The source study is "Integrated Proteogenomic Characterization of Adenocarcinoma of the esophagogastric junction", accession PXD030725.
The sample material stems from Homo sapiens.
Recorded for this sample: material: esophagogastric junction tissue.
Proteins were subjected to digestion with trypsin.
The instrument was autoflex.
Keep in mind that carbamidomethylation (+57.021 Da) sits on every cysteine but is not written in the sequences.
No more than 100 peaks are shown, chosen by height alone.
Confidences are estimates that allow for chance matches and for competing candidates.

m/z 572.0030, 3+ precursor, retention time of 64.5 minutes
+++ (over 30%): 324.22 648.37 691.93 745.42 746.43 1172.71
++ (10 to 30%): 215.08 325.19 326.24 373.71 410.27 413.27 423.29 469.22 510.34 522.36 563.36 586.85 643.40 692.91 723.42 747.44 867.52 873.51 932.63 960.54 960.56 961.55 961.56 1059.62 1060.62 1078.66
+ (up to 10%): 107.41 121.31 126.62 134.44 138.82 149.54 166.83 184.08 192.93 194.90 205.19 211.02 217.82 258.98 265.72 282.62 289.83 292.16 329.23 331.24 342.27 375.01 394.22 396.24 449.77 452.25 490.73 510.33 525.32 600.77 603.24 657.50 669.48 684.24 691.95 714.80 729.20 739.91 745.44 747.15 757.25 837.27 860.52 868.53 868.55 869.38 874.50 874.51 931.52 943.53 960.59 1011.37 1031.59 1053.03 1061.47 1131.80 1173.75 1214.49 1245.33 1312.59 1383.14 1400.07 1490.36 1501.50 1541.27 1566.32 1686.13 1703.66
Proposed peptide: MTVPILVSKPPVFTGK (near certain, 99%)
Modifications: none; Calculated monoisotopic mass: 1712.9899 Da; Intensity explained: 50%; Source protein: Lipoamide acyltransferase component of branched-chain alpha-keto acid dehydrogenase complex, mitochondrial (DBT, P11182); Specificity: one end was not made by the enzyme
Peak labels: b2-H2O at 215.08; y4 at 452.25; internal PILVS at 510.33; y11++ at 586.85; y12++ at 643.40; y6 at 648.37; y13++ at 691.93; y7 at 745.42; y7 13C at 746.43; b14-NH3++ at 747.44; y8 at 873.51; y8 13C at 874.51; y9-NH3 at 943.53; y9 at 960.54; y9 13C at 961.55; y10 at 1059.62; y10 13C at 1060.62; y11 at 1172.71